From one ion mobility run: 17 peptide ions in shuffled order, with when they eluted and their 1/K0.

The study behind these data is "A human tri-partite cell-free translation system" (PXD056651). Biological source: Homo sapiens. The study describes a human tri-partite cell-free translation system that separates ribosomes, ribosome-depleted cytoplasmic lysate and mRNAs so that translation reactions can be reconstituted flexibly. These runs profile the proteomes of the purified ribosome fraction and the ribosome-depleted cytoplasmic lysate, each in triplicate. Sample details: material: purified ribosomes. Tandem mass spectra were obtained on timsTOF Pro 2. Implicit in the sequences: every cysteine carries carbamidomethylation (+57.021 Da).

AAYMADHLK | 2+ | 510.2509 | 22.4 min | 0.866
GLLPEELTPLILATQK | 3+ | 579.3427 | 104.6 min | 0.860
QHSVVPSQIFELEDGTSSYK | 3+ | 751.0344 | 76.2 min | 0.909
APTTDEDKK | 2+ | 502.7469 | 4.9 min | 0.793
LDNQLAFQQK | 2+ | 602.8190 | 41.7 min | 0.901
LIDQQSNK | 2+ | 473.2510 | 11.2 min | 0.798
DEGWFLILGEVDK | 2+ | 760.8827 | 105.0 min | 0.995
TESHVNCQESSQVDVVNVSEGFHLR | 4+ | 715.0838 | 64.4 min | 0.931
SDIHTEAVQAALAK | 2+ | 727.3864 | 44.6 min | 1.012
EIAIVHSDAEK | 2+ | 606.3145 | 27.0 min | 0.920
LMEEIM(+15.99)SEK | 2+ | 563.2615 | 34.0 min | 0.885
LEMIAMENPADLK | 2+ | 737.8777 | 77.7 min | 1.036
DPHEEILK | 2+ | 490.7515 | 23.2 min | 0.822
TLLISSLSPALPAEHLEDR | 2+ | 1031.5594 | 89.6 min | 1.228
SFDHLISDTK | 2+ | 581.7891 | 40.7 min | 0.900
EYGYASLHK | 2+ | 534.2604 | 25.0 min | 0.886
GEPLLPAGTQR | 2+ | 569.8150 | 43.0 min | 0.872